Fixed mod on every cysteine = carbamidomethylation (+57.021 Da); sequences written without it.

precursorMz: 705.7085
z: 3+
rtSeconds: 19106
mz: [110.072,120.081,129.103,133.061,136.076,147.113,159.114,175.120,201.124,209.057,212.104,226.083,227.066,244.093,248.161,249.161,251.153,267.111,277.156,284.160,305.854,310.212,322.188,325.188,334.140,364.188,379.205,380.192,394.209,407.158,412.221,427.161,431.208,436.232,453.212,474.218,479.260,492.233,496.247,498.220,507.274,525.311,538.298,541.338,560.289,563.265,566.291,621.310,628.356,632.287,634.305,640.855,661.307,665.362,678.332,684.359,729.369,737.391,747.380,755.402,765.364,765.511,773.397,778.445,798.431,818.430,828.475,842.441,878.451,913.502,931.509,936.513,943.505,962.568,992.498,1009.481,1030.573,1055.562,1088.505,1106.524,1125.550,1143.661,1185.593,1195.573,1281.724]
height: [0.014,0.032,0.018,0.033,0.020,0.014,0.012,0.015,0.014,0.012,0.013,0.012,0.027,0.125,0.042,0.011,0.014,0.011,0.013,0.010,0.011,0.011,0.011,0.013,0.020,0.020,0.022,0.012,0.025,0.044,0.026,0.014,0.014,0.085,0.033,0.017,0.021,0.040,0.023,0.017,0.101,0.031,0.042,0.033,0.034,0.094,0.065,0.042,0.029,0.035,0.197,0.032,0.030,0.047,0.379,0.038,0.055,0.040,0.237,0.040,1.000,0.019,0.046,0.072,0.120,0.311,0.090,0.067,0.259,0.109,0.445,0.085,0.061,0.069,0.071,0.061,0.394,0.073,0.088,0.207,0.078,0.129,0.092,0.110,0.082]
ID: DQYLSVEHLVLALAAEDTK (0.99)
Mods: none
Formula: C94H151N23O32
Calculated monoisotopic mass: 2114.0895 Da
Mass error: +6.7 ppm
Backbone bonds with an ion: 14 of 18
Precursor neutral mass: 2114.104 Da
Order taken from the database: D1-Q2, S5-E7, E16-D17
Peak labels: y9 at 931.509, y10 at 1030.573, y8 at 818.430, y7 at 747.380, y6 at 634.305, y11 at 1143.661, b2 at 244.093, y15^2+ at 798.431, y9-18 at 913.502, y10-17^2+ at 507.274, y5 at 563.265, y17^2+ at 936.513, y7-18 at 729.369, b3 at 407.158, y2 at 248.161, y4 at 492.233, internal-SVEH at 453.212, y12^2+ at 640.855, b2-17 at 227.066, internal-VEHL at 479.260, internal-YLS at 364.188, immonium Y at 136.076, y1-18 at 129.103, y4-18 at 474.218, y1 at 147.113, immonium H at 110.072, b2-18 at 226.083, internal-EHL at 380.192

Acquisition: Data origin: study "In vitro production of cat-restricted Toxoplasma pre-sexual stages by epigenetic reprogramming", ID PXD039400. Species listed for the study: Homo sapiens and Toxoplasma gondii RH. Experimental condition: strain: RH AP2XII-1 mAID / AP2XI-2 mAID; material: infected human foreskin fibroblast cells; genotype: AP2XII-1 and AP2XI-2 conditional double knockdown (auxin-inducible degron); treatment: indole-3-acetic acid (AP2 depletion); time: 48 h; medium: DMEM with 10% fetal bovine serum. Enzyme used for proteolysis: trypsin. For these measurements the instrument was Q Exactive HF.